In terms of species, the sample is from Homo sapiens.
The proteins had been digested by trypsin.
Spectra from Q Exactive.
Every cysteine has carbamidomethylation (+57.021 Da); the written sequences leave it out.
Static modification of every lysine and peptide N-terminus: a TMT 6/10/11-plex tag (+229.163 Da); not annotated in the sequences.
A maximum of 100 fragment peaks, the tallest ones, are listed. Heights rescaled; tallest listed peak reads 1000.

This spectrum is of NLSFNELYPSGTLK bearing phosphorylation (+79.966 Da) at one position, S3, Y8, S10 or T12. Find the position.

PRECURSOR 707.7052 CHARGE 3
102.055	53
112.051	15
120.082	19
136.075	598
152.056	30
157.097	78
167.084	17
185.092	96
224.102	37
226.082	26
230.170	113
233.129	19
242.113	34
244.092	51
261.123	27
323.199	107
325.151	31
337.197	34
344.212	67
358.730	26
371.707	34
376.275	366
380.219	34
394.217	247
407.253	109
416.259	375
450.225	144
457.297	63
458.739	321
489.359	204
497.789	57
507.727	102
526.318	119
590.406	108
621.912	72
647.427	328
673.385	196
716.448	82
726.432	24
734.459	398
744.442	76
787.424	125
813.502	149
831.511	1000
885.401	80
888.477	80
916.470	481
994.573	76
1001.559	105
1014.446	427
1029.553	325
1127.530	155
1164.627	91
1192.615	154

The modification is located at S3, i.e. NLS(ph)FNELYPSGTLK. A modification at S3 accounts for b5 at 885.401, b6 at 1014.446 and b7 at 1127.530, whereas one at Y8 does not. S3 fits y5 at 734.459, y6 at 831.511 and b6 at 1014.446; the alternative, S10, fails to. Looking at y5 at 734.459, y6 at 831.511 and b6 at 1014.446, the match is with S3, not with T12.

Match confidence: firm
Annotation: 102.055 = Imm-E, 120.082 = Imm-F, 136.075 = Imm-Y, 157.097 = internal PS-CO, 185.092 = internal PS, 224.102 = internal PSG-H2O, 226.082 = internal NE-H2O, 230.170 = intact tag, 233.129 = internal YP-CO, 242.113 = internal PSG, 244.092 = internal NE, 261.123 = internal YP, 344.212 = b1, 358.730 = y5-H2O²⁺, 376.275 = y1, 407.253 = y6-H2O²⁺, 416.259 = y6²⁺, 457.297 = b2, 489.359 = y2, 497.789 = y7²⁺, 526.318 = b3-H3PO4, 590.406 = y3, 647.427 = y4, 673.385 = b4-H3PO4, 716.448 = y5-H2O, 734.459 = y5, 787.424 = b5-H3PO4, 813.502 = y6-H2O, 831.511 = y6, 885.401 = b5, 916.470 = b6-H3PO4, 994.573 = y7, 1014.446 = b6, 1029.553 = b7-H3PO4, 1127.530 = b7, 1192.615 = b8-H3PO4